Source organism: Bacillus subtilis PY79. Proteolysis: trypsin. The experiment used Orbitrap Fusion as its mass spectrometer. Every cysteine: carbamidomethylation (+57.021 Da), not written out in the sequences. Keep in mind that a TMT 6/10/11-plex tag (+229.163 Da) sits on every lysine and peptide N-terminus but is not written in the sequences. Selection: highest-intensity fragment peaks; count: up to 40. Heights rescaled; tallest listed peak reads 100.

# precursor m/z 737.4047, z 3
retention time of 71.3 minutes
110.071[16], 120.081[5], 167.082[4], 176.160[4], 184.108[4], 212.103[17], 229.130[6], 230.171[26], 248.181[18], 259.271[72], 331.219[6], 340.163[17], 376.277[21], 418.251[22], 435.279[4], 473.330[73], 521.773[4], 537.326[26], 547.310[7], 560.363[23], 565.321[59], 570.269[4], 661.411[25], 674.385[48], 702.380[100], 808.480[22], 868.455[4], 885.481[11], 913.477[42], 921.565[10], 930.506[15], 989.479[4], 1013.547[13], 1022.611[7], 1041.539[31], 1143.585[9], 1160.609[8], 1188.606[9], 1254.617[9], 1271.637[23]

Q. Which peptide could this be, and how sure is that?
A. TSFHPNQFTLFTSPK (confidence 99%)

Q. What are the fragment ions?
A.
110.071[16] H immonium, 120.081[5] F immonium, 167.082[4] none, 176.160[4] none, 184.108[4] int. PN-CO, 212.103[17] int. PN, 229.130[6] none, 230.171[26] tag ion, 248.181[18] none, 259.271[72] none, 331.219[6] b1, 340.163[17] int. PNQ, 376.277[21] y1, 418.251[22] b2, 435.279[4] none, 473.330[73] y2, 521.773[4] none, 537.326[26] a3, 547.310[7] b3-H2O, 560.363[23] y3, 565.321[59] b3, 570.269[4] none, 661.411[25] y4, 674.385[48] a4, 702.380[100] b4, 808.480[22] y5, 868.455[4] none, 885.481[11] a6, 913.477[42] b6, 921.565[10] y6, 930.506[15] none, 989.479[4] none, 1013.547[13] a7, 1022.611[7] y7, 1041.539[31] b7, 1143.585[9] none, 1160.609[8] a8, 1188.606[9] b8, 1254.617[9] none, 1271.637[23] b9-H2O

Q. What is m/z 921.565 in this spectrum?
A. The ion y6 accounts for m/z 921.565: the last 6 residues (LFTSPK), charge 1+.

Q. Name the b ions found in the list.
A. b1, b2, b3, b4, b6, b7 and b8.

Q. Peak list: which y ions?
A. y1, y2, y3, y4, y5, y6 and y7.